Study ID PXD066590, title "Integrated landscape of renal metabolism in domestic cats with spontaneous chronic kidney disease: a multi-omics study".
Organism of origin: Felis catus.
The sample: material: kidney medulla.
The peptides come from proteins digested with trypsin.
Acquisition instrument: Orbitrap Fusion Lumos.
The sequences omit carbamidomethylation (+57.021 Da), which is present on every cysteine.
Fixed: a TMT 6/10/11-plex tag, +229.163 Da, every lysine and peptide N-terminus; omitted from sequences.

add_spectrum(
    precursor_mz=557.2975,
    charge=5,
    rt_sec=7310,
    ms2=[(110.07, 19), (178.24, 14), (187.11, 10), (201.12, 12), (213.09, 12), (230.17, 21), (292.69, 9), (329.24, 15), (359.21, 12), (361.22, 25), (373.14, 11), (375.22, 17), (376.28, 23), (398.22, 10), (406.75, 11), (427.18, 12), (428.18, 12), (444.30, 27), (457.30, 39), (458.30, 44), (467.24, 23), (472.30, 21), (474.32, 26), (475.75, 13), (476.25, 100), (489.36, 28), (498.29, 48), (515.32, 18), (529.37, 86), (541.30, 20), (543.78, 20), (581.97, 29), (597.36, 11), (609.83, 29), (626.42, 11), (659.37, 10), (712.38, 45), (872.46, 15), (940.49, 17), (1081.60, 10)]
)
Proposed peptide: GPNVDIDVPDVDVHGPDWHLK
Estimated confidence: confident, 99%
Mods: only the fixed ones
Molecular formula: C120[13C]8H194N30[15N]2O37
Calculated monoisotopic mass: 2781.4492 Da
Bonds covered: 12 of 20
Observed mass: 2781.451 Da
Ions assigned: H immonium 110.07, whole tag 230.17, y1 376.28, y4^2 406.75, int DVPD 427.18, y2 489.36, b3 498.29, y7^2 541.30, y13^3 581.97, b4 597.36, y8^2 609.83, y3 626.42, y9^2 659.37, b5 712.38, y13^2 872.46, b7 940.49, y7 1081.60